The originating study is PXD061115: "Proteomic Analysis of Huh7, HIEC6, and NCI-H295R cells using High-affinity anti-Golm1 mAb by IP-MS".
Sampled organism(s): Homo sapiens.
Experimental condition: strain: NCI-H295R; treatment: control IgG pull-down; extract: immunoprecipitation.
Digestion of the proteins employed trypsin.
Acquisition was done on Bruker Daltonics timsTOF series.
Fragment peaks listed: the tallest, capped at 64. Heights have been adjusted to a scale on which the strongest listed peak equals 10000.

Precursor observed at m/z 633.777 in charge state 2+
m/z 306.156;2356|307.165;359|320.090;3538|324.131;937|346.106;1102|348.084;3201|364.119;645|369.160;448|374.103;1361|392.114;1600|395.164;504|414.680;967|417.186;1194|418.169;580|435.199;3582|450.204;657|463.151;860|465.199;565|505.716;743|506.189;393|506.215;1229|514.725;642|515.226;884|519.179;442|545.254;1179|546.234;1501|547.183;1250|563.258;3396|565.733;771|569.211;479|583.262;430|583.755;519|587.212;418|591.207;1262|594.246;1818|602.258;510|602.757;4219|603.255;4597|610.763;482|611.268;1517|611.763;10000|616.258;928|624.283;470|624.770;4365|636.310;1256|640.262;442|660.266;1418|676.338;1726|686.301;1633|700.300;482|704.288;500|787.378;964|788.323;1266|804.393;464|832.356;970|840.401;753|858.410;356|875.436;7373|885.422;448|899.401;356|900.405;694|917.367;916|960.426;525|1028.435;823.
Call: THEAQIQEMR with an aluminium ion in place of three protons (+23.958 Da) (unlocalised)
Reliability: strong
Protein match: Myosin-9 (MYH9, P35579) | Residues: 1182-1191 | Species: Homo sapiens | Measured neutral mass: 1265.539 Da
Fragment assignments:
y2 306.156
y3 435.199
y4 563.258
y5 676.338
y6 804.393
y7 875.436
y8 1028.435
y8 2+ 514.725
y9 2+ 583.262
b3 392.114
b4 463.151
b5 591.207
b6 704.288
b7 832.356
y3-H2O 417.186
y3-NH3 418.169
y4-H2O 545.254
y4-NH3 546.234
y6-NH3 787.378
y7-NH3 858.410
y8-H2O 2+ 505.716
y8-NH3 2+ 506.215
b3-H2O 374.103
a3 364.119
parent-H2O 2+ 624.770